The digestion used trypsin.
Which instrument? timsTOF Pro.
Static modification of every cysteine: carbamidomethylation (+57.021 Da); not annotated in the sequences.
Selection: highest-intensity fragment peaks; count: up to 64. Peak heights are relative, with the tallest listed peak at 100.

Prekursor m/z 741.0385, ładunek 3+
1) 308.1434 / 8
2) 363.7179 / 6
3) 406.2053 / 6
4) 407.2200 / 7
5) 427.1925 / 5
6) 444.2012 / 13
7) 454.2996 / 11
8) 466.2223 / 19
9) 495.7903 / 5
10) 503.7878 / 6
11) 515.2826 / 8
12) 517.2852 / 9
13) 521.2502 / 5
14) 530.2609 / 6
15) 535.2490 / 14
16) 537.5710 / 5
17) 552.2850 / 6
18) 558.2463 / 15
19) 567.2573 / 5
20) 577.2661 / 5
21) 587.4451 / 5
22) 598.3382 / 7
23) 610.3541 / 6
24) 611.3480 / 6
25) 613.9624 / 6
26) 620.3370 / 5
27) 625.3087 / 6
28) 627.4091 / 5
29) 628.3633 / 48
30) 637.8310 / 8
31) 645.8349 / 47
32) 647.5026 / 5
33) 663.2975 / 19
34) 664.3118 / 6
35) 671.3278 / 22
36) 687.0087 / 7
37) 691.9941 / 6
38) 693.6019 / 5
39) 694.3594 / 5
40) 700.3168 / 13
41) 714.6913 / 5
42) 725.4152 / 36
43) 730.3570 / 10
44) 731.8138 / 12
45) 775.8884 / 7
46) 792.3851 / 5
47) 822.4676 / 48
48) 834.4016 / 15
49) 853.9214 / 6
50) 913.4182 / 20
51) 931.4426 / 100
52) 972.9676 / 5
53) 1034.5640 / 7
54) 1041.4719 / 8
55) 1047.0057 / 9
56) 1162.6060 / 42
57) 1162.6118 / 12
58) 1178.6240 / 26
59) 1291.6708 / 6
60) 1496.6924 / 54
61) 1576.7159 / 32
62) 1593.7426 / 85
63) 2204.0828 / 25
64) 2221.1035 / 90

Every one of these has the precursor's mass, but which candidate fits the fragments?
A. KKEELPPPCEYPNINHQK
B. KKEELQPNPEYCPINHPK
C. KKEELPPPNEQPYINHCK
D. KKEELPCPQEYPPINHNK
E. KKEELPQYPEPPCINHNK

Candidate C, KKEELPPPNEQPYINHCK. Per candidate, the matched b and y ions number 9 for A, 5 for B, 21 for C, 7 for D and 7 for E.

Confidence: 0.99
Peak annotations:
406.2053 → int(PPPN)
444.2012 → y(3)
466.2223 → y(7) 2+
515.2826 → b(4)
517.2852 → b(9) 2+
530.2609 → y(8) 2+
535.2490 → int(PPPNE)
558.2463 → y(4)
610.3541 → b(5)-H2O
625.3087 → int(PYINH)
628.3633 → b(5)
645.8349 → b(11) 2+
671.3278 → y(5)
694.3594 → b(12) 2+
700.3168 → y(11) 2+
725.4152 → b(6)
775.8884 → b(13) 2+
822.4676 → b(7)
834.4016 → y(6)
853.9214 → y(14) 2+
931.4426 → y(7)
1047.0057 → y(17) 2+
1162.6118 → b(10)
1496.6924 → y(12)
1576.7159 → y(13)-NH3
1593.7426 → y(13)
2221.1035 → precursor